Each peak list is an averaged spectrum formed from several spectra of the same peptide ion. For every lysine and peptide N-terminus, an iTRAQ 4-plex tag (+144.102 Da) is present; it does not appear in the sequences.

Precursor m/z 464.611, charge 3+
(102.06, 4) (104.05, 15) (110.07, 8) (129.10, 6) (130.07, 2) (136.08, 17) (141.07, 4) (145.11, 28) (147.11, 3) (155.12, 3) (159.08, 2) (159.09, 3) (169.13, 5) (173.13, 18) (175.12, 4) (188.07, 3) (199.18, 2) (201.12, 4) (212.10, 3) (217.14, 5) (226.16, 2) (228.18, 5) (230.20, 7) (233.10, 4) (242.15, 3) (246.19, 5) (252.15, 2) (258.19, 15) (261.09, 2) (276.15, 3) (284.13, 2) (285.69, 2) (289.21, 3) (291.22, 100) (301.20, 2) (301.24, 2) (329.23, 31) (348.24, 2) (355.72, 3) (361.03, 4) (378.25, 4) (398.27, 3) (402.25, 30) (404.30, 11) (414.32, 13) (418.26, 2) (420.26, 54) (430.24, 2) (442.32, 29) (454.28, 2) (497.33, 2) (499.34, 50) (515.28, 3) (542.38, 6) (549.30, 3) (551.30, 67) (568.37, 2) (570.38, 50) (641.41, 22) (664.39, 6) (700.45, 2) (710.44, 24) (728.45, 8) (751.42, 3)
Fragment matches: 291.22: y1 +K, 420.26: y2 +E, 551.30: y3 +M, 276.15: y3 2+, 664.39: y4 +I, 751.42: y5 +S, 258.19: b1 +I, 329.23: b2 +A, 442.32: b3 +I, 499.34: b4 +G, 570.38: b5 +A, 641.41: b6 +A, 728.45: b7 +S, 402.25: y2-H2O, 710.44: b7-H2O, 230.20: a1, 301.24: a2, 414.32: a3, 542.38: a5, 700.45: a7, 141.07: internal-AS-H2O, 159.08: internal-AS, 173.13: internal-SI-CO, 201.12: internal-SI, 233.10: internal-ME-CO, 242.15: internal-AIG, 261.09: internal-ME, 102.06: imm. E, 104.05: imm. M, 145.11: cleaved tag
Top candidate: IAIGAASIMEK
Chance of being right: 0.99
PTMs: only the fixed ones | Formula: C56[13C]6H110N14[15N]2O17S | Theoretical neutral mass: 1390.8098 Da | Explained intensity: 82% | Order not shown by the fragments: none

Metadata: In terms of species, the sample is from Plasmodium falciparum. Fragmentation was carried out by HCD.